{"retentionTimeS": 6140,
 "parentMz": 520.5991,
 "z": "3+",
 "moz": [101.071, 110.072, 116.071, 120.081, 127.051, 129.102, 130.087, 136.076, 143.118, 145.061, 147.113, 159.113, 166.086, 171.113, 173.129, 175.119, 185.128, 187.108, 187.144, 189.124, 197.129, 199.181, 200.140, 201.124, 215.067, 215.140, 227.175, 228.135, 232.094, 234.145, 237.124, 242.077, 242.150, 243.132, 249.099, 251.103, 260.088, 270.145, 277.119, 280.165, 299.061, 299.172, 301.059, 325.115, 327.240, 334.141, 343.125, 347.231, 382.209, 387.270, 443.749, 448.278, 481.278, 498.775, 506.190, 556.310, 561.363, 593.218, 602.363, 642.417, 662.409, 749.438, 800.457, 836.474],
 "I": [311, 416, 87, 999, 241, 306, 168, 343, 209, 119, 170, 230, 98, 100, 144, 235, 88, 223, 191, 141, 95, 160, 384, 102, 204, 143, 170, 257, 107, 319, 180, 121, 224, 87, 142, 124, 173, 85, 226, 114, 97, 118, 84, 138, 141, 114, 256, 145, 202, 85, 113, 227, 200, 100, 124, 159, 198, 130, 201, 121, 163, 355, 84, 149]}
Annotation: 749.44 (y7); 136.08 (imm Y); 234.15 (y2); 129.10 (y1-H2O); 343.13 (b3-H2O); 448.28 (y4); 561.36 (y5); 260.09 (b2); 147.11 (y1); 130.09 (y1-NH3); 662.41 (y6); 836.47 (y8); 347.23 (y3); 593.22 (b5-H2O); 506.19 (b4-H2O); 242.08 (b2-H2O); 145.06 (a1); 232.09 (a2)
Leading candidate: (+57.02)-DSTYSLSSTLTLSK - 0.70 or another sequence or form - 0.30
Precursor neutral mass: 1558.775 Da

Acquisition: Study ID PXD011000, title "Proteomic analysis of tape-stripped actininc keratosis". Taxon: Homo sapiens. The sample: material: skin stratum corneum (tape strip); clinical group: actinic keratosis lesion. Digestion: trypsin. Measured on Q Exactive (HCD).